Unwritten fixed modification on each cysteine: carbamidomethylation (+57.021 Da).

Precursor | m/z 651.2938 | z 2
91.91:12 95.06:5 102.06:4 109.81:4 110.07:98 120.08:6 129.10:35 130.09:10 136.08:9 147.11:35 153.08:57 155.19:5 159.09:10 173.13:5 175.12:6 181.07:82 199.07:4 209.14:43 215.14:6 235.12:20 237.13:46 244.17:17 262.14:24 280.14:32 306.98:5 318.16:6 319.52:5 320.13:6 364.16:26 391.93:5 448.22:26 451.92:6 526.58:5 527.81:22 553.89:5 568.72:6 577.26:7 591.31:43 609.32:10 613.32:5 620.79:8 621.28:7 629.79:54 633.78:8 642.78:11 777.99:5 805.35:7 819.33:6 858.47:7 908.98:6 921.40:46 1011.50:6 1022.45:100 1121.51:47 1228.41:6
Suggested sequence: [Carbamyl]-HVTSEQEWDK
Probability: 99%
Mods: carbamylation on the N-terminus
Molecular formula: C55H80N16O21
Intensity explained: 58%
Measured neutral mass: 1300.573 Da
Residues the ladder does not order: S4-Q6
Annotated peaks: y1 (147.11) | y2 (262.14) | y3 (448.22) | y4 (577.26) | y7 (921.40) | y8 (1022.45) | y9 (1121.51) | b1 (181.07) | b2 (280.14) | y1-H2O (129.10) | y1-NH3 (130.09) | a1 (153.08) | precursor-NH3²⁺ (642.78) | Imm-E (102.06) | Imm-H (110.07) | Imm-W (159.09)

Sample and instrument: Sample source (organism): Homo sapiens. The sample: strain: U2OS; treatment: hydroxyurea; time: 2 h; extract: His10-SUMO-2 conjugate purification (denaturing). The enzyme used for digestion was trypsin. Note that fragmentation was by HCD.